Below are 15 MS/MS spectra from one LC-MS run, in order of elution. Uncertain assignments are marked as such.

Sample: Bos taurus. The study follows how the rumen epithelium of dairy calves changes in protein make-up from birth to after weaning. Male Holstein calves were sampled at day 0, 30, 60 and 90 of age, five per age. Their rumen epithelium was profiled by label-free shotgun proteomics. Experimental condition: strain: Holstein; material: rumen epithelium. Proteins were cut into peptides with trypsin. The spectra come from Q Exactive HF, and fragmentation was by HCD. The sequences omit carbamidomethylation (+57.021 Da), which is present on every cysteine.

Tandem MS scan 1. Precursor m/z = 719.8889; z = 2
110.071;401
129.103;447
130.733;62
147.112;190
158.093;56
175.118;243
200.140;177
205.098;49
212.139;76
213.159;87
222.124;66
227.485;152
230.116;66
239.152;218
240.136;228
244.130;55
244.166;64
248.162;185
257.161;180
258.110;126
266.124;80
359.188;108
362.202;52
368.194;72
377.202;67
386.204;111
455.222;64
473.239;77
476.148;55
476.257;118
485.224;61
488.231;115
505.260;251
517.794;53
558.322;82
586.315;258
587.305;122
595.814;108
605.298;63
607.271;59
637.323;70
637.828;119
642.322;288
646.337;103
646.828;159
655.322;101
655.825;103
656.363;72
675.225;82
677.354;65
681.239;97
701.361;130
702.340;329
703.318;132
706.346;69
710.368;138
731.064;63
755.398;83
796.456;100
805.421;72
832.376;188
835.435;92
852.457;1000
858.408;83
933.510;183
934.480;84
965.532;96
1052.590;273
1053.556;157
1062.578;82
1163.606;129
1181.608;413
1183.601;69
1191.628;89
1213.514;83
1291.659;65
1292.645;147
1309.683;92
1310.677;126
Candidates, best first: {"KQESLPLHQETK picked at isotope +1": 0.99}
Modifications: none
Elemental formula: C62H104N18O21
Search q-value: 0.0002
Ion assignments:
852.457 → y(7)
129.103 → y(1)-H2O
1181.608 → y(10)
110.071 → immonium H
642.322 → y(5)
1052.590 → y(9)
586.315 → b(5)
505.260 → y(4)
240.136 → b(2)-NH3
239.152 → b(2)-H2O
147.112 → y(1)
248.162 → y(2)
933.510 → b(8)
257.161 → b(2)
646.828 → y(11)-NH3^2+
1292.645 → y(11)-NH3
1163.606 → y(10)-H2O
258.110 → internal-QE
1310.677 → y(11) isotope
587.305 → b(10)-NH3^2+
637.828 → b(11)-NH3^2+
488.231 → y(4)-NH3
386.204 → b(3)
359.188 → y(3)-H2O
595.814 → b(10)^2+
646.337 → b(11)^2+
796.456 → b(7)
965.532 → y(8)
835.435 → y(7)-NH3
1309.683 → y(11)
755.398 → y(6)
558.322 → a(5)
266.124 → internal-HQ
473.239 → b(4)
368.194 → b(3)-H2O
637.323 → b(11)-H2O^2+
377.202 → y(3)
1291.659 → b(11)
455.222 → b(4)-H2O
517.794 → y(9)-H2O^2+

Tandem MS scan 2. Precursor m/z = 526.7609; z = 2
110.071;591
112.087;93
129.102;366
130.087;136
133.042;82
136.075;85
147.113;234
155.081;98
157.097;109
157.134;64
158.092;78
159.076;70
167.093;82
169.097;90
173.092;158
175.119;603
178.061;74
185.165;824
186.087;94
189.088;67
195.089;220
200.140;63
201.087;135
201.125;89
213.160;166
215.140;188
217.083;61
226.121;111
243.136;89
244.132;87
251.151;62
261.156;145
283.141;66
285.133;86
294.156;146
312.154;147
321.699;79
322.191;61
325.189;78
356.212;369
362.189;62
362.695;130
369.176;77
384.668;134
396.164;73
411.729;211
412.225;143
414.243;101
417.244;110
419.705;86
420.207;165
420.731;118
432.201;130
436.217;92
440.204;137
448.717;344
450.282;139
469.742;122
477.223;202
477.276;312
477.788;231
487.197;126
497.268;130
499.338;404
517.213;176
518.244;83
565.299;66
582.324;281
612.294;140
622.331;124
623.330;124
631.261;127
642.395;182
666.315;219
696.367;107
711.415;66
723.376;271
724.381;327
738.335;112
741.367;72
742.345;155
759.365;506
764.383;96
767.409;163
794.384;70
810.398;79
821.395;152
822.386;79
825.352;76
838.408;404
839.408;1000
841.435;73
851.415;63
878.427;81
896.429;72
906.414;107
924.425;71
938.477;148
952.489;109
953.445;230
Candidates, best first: {"VGHFDTLNK with a sodium ion in place of a proton (+21.982 Da); the site is not settled": 0.90}
Ion assignments:
110.071 → immonium H
759.365 → y(6)
129.102 → a(2)
448.717 → y(7)^2+
147.113 → y(1)
953.445 → y(8)
477.223 → y(8)^2+
742.345 → y(6)-NH3
294.156 → b(3)
261.156 → y(2)
612.294 → y(5)
440.204 → y(7)-NH3^2+
130.087 → y(1)-NH3
157.097 → b(2)
906.414 → b(8)
244.132 → y(2)-NH3
518.244 → p-NH3^2+
878.427 → y(7)-H2O
741.367 → y(6)-H2O
896.429 → y(7)

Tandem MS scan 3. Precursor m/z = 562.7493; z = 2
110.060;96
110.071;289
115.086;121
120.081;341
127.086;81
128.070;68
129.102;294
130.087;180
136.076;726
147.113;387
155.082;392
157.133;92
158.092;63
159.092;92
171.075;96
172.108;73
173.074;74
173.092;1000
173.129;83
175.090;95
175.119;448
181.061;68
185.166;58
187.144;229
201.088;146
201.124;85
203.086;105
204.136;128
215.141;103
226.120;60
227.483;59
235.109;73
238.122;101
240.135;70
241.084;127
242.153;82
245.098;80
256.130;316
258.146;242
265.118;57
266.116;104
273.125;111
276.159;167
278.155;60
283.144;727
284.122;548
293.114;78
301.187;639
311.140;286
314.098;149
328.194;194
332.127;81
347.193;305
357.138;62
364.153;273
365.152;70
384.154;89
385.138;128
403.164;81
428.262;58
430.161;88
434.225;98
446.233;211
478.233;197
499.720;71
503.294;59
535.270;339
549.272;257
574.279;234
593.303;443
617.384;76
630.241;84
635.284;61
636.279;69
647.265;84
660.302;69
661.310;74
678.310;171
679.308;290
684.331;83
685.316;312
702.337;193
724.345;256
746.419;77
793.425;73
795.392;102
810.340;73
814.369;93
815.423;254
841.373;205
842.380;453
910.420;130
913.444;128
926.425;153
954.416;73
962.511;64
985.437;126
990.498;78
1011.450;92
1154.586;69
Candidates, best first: {"(+26.02)-EQYEAMAEK": 0.85, "another sequence or form": 0.15}
Modifications: an acetaldehyde adduct on the N-terminus
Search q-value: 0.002
Ion assignments:
136.076 → immonium Y
284.122 → b(2)
147.113 → y(1)
256.130 → a(2)
347.193 → y(3)
129.102 → y(1)-H2O
364.153 → internal-YEA
549.272 → y(5)
258.146 → y(2)-H2O
841.373 → y(7)
478.233 → y(4)
130.087 → y(1)-NH3
678.310 → y(6)
276.159 → y(2)
266.116 → b(2)-H2O
430.161 → b(3)-NH3
647.265 → b(5)
630.241 → b(5)-NH3
403.164 → internal-EAMA
332.127 → internal-EAM
660.302 → y(6)-H2O
128.070 → a(1)

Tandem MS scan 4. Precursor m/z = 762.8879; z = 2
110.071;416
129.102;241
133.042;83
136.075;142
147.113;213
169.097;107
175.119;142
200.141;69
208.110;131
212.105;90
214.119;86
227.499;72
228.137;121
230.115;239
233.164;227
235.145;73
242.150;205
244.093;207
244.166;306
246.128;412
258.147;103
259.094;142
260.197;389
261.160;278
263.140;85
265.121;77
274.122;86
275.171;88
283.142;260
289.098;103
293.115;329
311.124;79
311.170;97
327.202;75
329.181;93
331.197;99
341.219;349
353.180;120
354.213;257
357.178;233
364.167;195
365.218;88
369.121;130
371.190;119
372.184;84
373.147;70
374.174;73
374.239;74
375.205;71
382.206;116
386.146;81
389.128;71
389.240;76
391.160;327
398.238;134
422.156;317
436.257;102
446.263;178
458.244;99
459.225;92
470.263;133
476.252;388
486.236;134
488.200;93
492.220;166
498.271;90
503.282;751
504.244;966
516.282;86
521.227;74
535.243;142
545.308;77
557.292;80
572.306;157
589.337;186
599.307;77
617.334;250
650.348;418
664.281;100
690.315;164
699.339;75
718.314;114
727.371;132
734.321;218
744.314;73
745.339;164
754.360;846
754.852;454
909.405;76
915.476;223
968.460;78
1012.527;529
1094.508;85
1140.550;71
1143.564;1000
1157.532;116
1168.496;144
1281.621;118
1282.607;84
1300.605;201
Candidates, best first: {"APNVPAAEPVPESPK and a sodium ion in place of a proton (+21.982 Da), position not fixed by the fragments": 0.90}
Ion assignments:
1143.564 → y(11)
244.166 → y(2)
283.142 → b(3)
354.213 → a(4)
129.102 → y(1)-H2O
147.113 → y(1)
727.371 → y(14)^2+
1281.621 → b(13)
382.206 → b(4)
169.097 → b(2)
331.197 → y(3)

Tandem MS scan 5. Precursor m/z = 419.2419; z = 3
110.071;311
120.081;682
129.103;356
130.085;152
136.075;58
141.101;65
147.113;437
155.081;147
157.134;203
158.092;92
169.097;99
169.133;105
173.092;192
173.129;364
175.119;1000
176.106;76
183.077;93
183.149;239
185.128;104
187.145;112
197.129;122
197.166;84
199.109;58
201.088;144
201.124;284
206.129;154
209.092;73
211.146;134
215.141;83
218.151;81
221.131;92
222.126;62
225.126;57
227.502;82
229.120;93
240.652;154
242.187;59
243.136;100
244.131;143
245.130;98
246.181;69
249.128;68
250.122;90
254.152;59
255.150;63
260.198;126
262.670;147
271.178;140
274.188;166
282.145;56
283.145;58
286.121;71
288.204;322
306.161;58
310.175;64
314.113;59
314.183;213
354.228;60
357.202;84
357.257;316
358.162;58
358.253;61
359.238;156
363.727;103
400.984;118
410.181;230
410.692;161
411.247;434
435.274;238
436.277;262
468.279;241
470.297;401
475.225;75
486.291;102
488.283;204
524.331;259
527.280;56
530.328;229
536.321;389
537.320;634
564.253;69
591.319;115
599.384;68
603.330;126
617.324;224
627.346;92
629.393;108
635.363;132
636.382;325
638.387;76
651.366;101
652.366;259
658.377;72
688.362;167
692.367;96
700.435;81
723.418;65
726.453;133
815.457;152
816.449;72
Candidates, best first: {"KDLIPAEEALR picked at isotope +1": 0.99}
Modifications: none
Elemental formula: C55H95N15O18
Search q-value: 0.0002
Ion assignments:
175.119 → y(1)
470.297 → b(4)
288.204 → y(2)
617.324 → y(5)
488.283 → y(4)
688.362 → y(6)
359.238 → y(3)
244.131 → b(2)
271.178 → y(2)-NH3
158.092 → y(1)-NH3
638.387 → b(6)

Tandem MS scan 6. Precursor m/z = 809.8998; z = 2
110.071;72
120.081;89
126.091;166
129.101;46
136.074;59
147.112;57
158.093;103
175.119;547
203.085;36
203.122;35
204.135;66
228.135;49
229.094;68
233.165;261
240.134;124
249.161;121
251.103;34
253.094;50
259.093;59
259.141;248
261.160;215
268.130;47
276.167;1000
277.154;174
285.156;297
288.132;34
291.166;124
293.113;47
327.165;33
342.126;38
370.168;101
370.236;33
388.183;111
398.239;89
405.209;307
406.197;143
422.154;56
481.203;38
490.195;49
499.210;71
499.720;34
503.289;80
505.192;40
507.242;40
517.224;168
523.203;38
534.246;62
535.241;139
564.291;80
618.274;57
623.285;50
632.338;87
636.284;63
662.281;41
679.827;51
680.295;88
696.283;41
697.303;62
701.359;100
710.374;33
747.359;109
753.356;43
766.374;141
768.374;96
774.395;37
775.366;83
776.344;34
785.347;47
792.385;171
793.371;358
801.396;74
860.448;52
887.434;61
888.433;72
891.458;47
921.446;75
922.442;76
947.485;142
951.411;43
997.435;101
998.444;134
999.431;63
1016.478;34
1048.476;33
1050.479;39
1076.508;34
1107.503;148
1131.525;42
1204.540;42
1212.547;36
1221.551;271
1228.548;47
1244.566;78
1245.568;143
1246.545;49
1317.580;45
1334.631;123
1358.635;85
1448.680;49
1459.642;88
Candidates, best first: {"IFINN(+0.98)EWHSSVSGK": 0.90, "IFIN(+0.98)NEWHSSVSGK": 0.10}
The peaks do not settle the modification site.
Modifications: deamidation on N5
Elemental formula: C73H107N19O23
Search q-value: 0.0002
Ion assignments, assuming the first:
233.165 → a(2)
261.160 → b(2)
1245.568 → y(11)
291.166 → y(3)
701.359 → y(7)
120.081 → immonium F
1358.635 → y(12)
564.291 → y(6)
801.396 → p-NH3^2+
110.071 → immonium H
204.135 → y(2)
887.434 → y(8)
147.112 → y(1)
679.827 → y(12)^2+
623.285 → y(11)^2+
129.101 → y(1)-H2O
753.356 → y(13)^2+
1131.525 → y(10)
1212.547 → b(10)-NH3
1016.478 → y(9)

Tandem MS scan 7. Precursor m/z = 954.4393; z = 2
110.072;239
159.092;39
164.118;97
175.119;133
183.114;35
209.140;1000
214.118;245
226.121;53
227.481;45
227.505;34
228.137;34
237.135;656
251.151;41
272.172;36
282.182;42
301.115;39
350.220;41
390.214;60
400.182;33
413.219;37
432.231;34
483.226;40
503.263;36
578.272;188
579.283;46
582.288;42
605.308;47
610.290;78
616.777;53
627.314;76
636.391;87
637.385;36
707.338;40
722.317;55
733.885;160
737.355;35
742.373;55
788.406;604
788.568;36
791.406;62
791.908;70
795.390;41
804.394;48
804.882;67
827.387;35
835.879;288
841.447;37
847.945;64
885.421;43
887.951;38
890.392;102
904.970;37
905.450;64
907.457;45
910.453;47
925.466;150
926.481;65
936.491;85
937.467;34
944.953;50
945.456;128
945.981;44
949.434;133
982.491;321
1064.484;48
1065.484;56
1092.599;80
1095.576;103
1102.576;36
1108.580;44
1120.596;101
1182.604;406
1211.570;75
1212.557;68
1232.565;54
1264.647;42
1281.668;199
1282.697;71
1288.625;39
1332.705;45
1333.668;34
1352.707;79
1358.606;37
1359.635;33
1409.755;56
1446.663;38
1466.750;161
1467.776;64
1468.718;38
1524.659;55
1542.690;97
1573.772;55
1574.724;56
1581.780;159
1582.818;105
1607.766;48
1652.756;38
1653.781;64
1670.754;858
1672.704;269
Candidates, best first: {"HVPGASFFDIEECRDK picked at isotope +1": 0.60, "another sequence or form": 0.40}
Ion assignments:
209.140 → a(2)
1670.754 → y(14)
237.135 → b(2)
835.879 → y(14)^2+
110.072 → immonium H
578.272 → y(4)
949.434 → y(7)
885.421 → y(15)^2+
1358.606 → y(10)

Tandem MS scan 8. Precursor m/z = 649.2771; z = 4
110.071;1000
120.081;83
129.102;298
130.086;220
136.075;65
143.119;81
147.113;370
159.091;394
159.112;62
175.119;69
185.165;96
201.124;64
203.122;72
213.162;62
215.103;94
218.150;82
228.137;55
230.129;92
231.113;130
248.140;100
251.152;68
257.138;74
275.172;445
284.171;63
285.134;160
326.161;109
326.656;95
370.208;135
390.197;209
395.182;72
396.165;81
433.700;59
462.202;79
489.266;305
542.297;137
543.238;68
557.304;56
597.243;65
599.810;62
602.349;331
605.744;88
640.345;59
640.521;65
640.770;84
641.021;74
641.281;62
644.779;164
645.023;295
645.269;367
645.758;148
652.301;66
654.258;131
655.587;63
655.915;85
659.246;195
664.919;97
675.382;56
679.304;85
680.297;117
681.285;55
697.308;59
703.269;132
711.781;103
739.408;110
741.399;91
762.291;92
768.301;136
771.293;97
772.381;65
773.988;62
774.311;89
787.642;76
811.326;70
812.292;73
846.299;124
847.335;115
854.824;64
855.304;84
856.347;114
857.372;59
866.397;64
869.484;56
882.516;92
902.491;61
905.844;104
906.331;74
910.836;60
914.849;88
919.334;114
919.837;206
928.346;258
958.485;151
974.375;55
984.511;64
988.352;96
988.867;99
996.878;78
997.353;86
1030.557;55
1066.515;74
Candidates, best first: {"QFHFHWGITDDCGSEHLVDGAK plus a calcium ion in place of two protons (+37.947 Da), site not determined": 0.90}
Ion assignments:
110.071 → immonium H
275.172 → y(3)
159.091 → immonium W
147.113 → y(1)
645.269 → b(10)-H2O^2+
602.349 → y(6)
489.266 → y(5)
129.102 → y(1)-H2O
645.023 → p-NH3^4+
928.346 → b(15)^2+
130.086 → y(1)-NH3
390.197 → y(4)
919.837 → b(15)-NH3^2+
644.779 → p-H2O^4+
285.134 → internal-FH
645.758 → b(10)-NH3^2+
370.208 → y(7)^2+
703.269 → b(11)-NH3^2+
654.258 → b(10)^2+
680.297 → b(5)-NH3
847.335 → y(16)-H2O^2+
856.347 → y(16)^2+
919.334 → b(15)-H2O^2+
739.408 → y(7)
711.781 → b(11)^2+
248.140 → a(2)
771.293 → y(14)^2+
664.919 → b(16)^3+
988.352 → b(16)-NH3^2+
215.103 → internal-VD
762.291 → y(14)-H2O^2+
679.304 → b(5)-H2O
855.304 → b(14)-NH3^2+
120.081 → immonium F
218.150 → y(2)
396.165 → b(3)-NH3
462.202 → b(7)-NH3^2+
996.878 → b(16)^2+
257.138 → internal-FH-CO
395.182 → b(3)-H2O
543.238 → b(4)-NH3
201.124 → y(2)-NH3
854.824 → b(14)-H2O^2+

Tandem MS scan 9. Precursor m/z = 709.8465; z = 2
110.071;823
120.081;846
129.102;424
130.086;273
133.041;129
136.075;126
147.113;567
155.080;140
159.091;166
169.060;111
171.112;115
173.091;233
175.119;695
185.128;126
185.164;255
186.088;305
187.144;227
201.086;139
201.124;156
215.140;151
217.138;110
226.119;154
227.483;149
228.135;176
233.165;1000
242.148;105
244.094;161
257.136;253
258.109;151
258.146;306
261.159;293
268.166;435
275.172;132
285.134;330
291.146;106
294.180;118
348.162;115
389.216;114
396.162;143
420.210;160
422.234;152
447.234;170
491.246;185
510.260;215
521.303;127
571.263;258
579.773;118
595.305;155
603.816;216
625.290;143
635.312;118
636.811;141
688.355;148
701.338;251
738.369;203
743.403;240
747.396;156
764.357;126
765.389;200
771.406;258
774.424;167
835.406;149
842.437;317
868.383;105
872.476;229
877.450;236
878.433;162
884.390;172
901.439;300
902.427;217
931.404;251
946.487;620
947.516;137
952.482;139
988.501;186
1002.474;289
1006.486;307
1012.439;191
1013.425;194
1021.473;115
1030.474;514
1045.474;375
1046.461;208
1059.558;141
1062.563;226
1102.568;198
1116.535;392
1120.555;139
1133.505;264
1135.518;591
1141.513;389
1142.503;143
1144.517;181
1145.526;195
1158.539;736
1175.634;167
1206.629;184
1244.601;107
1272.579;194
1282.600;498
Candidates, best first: {"FLQEYLDNVQK and a sodium ion in place of a proton (+21.982 Da), position not fixed by the fragments": 0.90}
Ion assignments:
233.165 → a(2)
120.081 → immonium F
1158.539 → y(9)
147.113 → y(1)
1030.474 → y(8)
129.102 → y(1)-H2O
1116.535 → a(9)
1141.513 → y(9)-NH3
1045.474 → b(8)
258.146 → y(2)-NH3
901.439 → y(7)
261.159 → b(2)
130.086 → y(1)-NH3
571.263 → y(9)-NH3^2+
931.404 → b(7)
701.338 → p-NH3^2+
738.369 → y(6)
1145.526 → b(9) isotope
1272.579 → b(10)
1144.517 → b(9)
625.290 → y(5)
275.172 → y(2)
136.075 → immonium Y
579.773 → y(9)^2+
389.216 → b(3)

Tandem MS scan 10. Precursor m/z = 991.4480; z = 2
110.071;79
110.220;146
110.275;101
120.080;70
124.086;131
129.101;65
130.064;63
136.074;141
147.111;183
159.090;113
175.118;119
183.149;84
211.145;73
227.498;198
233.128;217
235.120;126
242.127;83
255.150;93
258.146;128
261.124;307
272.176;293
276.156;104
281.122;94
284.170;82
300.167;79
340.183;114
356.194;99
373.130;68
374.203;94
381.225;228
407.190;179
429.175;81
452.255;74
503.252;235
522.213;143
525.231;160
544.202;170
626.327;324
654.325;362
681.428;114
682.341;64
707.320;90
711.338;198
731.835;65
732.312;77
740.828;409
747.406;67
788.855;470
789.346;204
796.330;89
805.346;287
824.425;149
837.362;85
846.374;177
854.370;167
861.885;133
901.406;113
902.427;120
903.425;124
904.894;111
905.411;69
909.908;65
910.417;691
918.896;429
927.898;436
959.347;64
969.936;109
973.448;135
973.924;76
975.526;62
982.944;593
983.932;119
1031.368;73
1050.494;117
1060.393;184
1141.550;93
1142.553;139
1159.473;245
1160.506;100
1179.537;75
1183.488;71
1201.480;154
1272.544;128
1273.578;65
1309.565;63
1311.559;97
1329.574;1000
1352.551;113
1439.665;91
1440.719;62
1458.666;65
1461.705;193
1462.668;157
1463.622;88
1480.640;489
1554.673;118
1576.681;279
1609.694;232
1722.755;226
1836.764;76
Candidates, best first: {"WIQDEMEFGYTEAPHK picked at isotope +1": 0.85, "another sequence or form": 0.15}
Modifications: none
Elemental formula: C90H125N21O28S
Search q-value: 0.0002
Ion assignments:
272.176 → a(2)
381.225 → y(3)
147.111 → y(1)
525.231 → b(4)-H2O
136.074 → immonium Y
903.425 → y(8) isotope
902.427 → y(8)
159.090 → immonium W
1160.506 → y(10)-H2O
284.170 → y(2)
300.167 → b(2)
110.071 → immonium H
452.255 → y(4)
120.080 → immonium F
129.101 → y(1)-H2O
682.341 → y(6)
1309.565 → y(11)

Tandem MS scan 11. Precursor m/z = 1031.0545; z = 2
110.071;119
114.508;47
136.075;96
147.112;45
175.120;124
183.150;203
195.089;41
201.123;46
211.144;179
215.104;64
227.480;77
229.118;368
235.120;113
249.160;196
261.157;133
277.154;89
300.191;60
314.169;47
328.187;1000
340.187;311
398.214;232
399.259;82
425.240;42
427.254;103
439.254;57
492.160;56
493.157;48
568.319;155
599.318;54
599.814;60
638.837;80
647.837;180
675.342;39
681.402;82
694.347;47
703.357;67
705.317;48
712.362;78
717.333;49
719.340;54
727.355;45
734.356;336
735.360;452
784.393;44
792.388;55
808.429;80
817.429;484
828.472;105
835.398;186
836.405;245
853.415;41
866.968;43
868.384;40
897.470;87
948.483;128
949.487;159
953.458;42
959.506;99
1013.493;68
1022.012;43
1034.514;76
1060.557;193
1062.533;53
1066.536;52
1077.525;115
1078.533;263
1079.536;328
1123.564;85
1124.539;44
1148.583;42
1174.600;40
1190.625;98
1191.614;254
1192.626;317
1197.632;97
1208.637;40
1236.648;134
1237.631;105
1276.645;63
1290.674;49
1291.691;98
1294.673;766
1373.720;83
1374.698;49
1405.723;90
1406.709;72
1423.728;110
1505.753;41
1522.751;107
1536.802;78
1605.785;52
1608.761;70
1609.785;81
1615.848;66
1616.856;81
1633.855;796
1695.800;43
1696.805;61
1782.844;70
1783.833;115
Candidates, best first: {"IDVVPIEPHTMFLGIHGGK picked at isotope +1": 0.99}
Modifications: none
Elemental formula: C95H150N24O25S
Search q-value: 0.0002
Ion assignments:
328.187 → b(3)
1633.855 → y(15)
1294.673 → y(12)
817.429 → y(15)^2+
229.118 → b(2)
340.187 → internal-PIE
398.214 → y(4)
183.150 → internal-PI-CO
1060.557 → y(10)
647.837 → y(12)^2+
211.144 → internal-PI
568.319 → y(6)
261.157 → y(3)
948.483 → b(18)-H2O^2+
110.071 → immonium H
235.120 → internal-PH
1423.728 → y(13)
828.472 → y(8)
427.254 → b(4)
959.506 → y(9)
1197.632 → y(11)
1405.723 → y(13)-H2O
681.402 → y(7)
399.259 → a(4)
1616.856 → y(15)-H2O isotope
638.837 → y(12)-H2O^2+
808.429 → y(15)-H2O^2+
1536.802 → y(14)
712.362 → y(13)^2+
703.357 → y(13)-H2O^2+
1615.848 → y(15)-H2O
215.104 → internal-DV
1276.645 → y(12)-H2O
300.191 → a(3)
599.814 → y(11)^2+ isotope
439.254 → internal-VPIE
599.318 → y(11)^2+
314.169 → internal-DVV
201.123 → a(2)
147.112 → y(1)
727.355 → internal-PHTMFL
866.968 → y(16)^2+
195.089 → internal-HG
675.342 → internal-PIEPHT

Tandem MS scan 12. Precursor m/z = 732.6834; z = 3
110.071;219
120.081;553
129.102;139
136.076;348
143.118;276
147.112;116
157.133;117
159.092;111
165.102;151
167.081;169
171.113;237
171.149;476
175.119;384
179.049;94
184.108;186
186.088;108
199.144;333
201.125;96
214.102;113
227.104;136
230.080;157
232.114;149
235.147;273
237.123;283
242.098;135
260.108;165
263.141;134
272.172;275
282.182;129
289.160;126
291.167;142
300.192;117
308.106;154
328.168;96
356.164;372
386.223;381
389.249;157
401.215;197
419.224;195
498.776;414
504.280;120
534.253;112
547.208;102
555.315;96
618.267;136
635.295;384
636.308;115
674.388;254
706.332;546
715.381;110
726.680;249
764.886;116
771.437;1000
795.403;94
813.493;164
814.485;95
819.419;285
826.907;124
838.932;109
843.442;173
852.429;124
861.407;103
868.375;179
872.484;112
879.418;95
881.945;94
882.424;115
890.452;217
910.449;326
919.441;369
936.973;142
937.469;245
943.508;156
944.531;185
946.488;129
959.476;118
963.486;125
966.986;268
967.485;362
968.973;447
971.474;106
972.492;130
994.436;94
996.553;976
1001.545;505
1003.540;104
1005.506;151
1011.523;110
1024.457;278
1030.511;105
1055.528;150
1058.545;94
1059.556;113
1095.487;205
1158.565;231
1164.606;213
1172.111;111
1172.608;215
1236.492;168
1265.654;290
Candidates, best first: {"QMVGQVNVEMDATPGIDLTR with a sodium ion in place of a proton (+21.982 Da); the site is not settled": 0.90}
Ion assignments:
771.437 → y(7)
968.973 → y(18)^2+
175.119 → y(1)
386.223 → y(7)^2+
919.441 → y(17)^2+
910.449 → y(17)-H2O^2+
674.388 → y(6)
726.680 → p-H2O^3+
1236.492 → b(11)-NH3
260.108 → b(2)
389.249 → y(3)
943.508 → y(9)
232.114 → a(2)
242.098 → b(2)-H2O
826.907 → y(15)^2+
504.280 → y(4)
882.424 → y(16)-NH3^2+
1059.556 → y(10) isotope
872.484 → y(8)
1058.545 → y(10)

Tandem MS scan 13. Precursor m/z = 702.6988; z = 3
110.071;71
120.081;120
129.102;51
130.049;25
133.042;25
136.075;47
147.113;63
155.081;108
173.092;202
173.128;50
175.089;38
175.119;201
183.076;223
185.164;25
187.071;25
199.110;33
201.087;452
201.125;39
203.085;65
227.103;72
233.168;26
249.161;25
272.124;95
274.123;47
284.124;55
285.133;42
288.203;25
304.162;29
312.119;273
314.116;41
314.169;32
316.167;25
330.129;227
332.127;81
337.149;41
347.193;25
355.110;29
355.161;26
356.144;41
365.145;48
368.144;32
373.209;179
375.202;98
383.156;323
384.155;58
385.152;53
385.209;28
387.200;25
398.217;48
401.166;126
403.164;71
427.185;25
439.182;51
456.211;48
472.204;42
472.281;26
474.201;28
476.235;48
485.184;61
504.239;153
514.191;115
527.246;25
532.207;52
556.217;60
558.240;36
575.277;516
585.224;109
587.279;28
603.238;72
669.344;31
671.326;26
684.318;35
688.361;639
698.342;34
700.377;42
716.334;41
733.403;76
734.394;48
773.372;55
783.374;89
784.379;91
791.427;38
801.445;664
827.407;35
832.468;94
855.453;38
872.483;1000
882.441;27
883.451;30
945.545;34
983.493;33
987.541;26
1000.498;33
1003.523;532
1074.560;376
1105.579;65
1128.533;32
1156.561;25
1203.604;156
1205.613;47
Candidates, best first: not identified

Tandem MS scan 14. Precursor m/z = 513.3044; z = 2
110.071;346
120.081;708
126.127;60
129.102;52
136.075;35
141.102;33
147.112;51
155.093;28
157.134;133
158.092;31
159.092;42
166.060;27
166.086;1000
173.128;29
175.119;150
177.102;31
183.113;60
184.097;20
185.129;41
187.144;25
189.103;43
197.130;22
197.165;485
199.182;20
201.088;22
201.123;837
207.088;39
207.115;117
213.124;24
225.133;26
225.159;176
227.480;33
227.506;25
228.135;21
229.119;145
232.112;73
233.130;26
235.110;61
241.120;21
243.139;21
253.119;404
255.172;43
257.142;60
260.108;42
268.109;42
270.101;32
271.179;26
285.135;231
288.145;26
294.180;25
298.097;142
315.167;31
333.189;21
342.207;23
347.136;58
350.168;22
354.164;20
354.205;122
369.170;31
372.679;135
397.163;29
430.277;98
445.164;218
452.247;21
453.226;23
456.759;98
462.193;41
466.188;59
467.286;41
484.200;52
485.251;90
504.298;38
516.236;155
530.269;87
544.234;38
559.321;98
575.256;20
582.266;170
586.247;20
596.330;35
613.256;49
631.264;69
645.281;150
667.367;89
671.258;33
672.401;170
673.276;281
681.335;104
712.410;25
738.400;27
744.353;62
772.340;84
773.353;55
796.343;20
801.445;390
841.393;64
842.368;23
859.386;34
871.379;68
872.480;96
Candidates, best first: {"(+26.02)-VVELEAAIR": 0.85, "another sequence or form": 0.15}
Modifications: an acetaldehyde adduct on the N-terminus
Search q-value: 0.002
Ion assignments:
197.165 → a(2)
801.445 → y(7)
225.159 → b(2)
672.401 → y(6)
175.119 → y(1)
354.205 → b(3)
559.321 → y(5)
430.277 → y(4)
667.367 → b(6)
467.286 → b(4)
504.298 → p-H2O^2+
596.330 → b(5)
158.092 → y(1)-NH3
738.400 → b(7)
271.179 → y(2)-NH3

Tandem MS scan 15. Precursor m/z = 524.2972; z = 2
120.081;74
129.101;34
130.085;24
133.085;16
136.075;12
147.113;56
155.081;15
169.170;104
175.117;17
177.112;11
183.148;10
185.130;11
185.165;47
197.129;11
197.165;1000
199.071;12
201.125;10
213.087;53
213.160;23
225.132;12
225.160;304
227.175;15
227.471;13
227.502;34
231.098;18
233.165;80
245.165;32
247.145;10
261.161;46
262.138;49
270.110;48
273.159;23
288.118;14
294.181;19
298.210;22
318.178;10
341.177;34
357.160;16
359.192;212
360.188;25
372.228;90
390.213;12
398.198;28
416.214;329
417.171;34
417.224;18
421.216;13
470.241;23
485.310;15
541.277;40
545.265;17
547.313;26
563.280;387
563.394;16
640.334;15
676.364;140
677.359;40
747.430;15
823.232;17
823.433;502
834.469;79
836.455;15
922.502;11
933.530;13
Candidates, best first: {"(+26.02)-VVFIFGPDK": 0.85, "another sequence or form": 0.15}
Modifications: an acetaldehyde adduct on the N-terminus
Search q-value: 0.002
Ion assignments:
197.165 → a(2)
823.433 → y(7)
563.280 → y(5)
416.214 → y(4)
225.160 → b(2)
359.192 → y(3)
676.364 → y(6)
372.228 → b(3)
233.165 → internal-FI-CO
120.081 → immonium F
147.113 → y(1)
213.087 → internal-PD
262.138 → y(2)
270.110 → internal-GPD
261.161 → internal-FI
129.101 → y(1)-H2O
398.198 → y(4)-H2O
130.085 → y(1)-NH3
545.265 → y(5)-H2O
485.310 → b(4)
155.081 → internal-GP
922.502 → y(8)
318.178 → internal-IFG
247.145 → internal-VF